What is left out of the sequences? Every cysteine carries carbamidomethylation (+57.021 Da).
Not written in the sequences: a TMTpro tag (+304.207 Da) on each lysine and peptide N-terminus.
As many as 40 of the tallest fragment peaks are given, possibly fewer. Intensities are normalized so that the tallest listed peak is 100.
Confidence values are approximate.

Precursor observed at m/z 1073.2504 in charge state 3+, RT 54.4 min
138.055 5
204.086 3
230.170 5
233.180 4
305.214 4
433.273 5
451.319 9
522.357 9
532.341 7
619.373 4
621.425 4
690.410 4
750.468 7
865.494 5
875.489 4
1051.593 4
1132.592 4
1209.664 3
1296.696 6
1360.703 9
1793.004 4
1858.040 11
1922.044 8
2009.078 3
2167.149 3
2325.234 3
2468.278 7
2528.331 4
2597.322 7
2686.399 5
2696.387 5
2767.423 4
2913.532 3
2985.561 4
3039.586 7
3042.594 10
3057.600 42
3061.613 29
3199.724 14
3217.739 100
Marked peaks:
451.319,y1 +K
522.357,y2 +A
621.425,y3 +V
750.468,y4 +E
865.494,y5 +D
1051.593,y7 +SV
1209.664,y9 +GT
1296.696,y10 +S
1858.040,y12 +KE
2528.331,y18
2686.399,y20 +SA
433.273,b2 +GA
532.341,b3 +V
619.373,b4 +S
690.410,b5 +A
875.489,b7 +GQ
1132.592,b9 +QE
1360.703,b11 +LD
1793.004,b12 +K
1922.044,b13 +E
2009.078,b14 +S
2167.149,b16 +GT
2468.278,b19 +SVD
2597.322,b20 +E
2696.387,b21 +V
2767.423,b22 +A
2325.234,y16-H2O
3217.739,parent
305.214,cleaved tag
Best match: GAVSAGQQELDKESGTSVDEVAK, 0.99
Monoisotopic mass: 3216.7296 Da
Backbone bonds with an ion: 16 of 22
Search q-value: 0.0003
Order not fixed by the main ion series: G1-A2, G6-Q7, Q8-E9, L10-D11, G15-T16, S17-V18

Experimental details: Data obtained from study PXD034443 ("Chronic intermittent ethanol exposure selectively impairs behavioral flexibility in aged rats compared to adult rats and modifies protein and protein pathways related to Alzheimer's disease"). Sample from Rattus norvegicus. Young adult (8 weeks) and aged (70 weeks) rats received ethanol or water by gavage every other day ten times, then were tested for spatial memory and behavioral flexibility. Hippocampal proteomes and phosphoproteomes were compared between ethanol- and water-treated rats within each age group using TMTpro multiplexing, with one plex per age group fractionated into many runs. Conditions of this sample: material: hippocampus; time: aged (70 weeks old at start); tmt mix: ethanol gavage and water gavage rats; fraction: 18. Digestion protease: trypsin. Spectra were acquired on Q Exactive HF.